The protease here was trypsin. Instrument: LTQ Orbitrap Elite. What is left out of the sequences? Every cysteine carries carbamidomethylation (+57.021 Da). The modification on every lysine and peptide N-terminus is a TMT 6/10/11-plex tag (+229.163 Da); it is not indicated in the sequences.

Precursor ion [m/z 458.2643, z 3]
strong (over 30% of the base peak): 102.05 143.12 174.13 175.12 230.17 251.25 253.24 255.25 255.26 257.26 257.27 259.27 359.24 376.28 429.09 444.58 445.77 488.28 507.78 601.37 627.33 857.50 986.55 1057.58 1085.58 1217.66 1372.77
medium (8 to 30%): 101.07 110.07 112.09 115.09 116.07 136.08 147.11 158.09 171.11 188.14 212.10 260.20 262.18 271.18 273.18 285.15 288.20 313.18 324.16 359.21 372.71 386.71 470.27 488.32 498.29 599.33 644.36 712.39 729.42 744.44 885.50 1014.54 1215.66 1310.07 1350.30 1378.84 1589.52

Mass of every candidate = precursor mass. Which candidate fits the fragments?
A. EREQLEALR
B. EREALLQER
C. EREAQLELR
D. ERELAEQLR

Option: A; peptide: EREQLEALR. Count of matched b and y ions: 13 for A, 4 for B, 6 for C and 6 for D.

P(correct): 0.99
Peak annotations:
y(1) 175.12
b(6)++ 507.78
precursor 1372.77
a(6) 986.55
tag ion 230.17
y(4) 488.28
b(7) 1085.58
b(3)-NH3 627.33
y(5) 601.37
a(7) 1057.58
y(3) 359.24
imm(E) 102.05
a(5) 857.50
y(1)-NH3 158.09
b(2)-NH3 498.29
y(2)-NH3 271.18
b(5) 885.50
imm(R-NH3) 112.09
y(6) 729.42
b(4)++ 386.71
y(4)-H2O 470.27
imm(Q) 101.07
y(2) 288.20
b(3) 644.36
y(6)-NH3 712.39
b(6) 1014.54
b(1) 359.21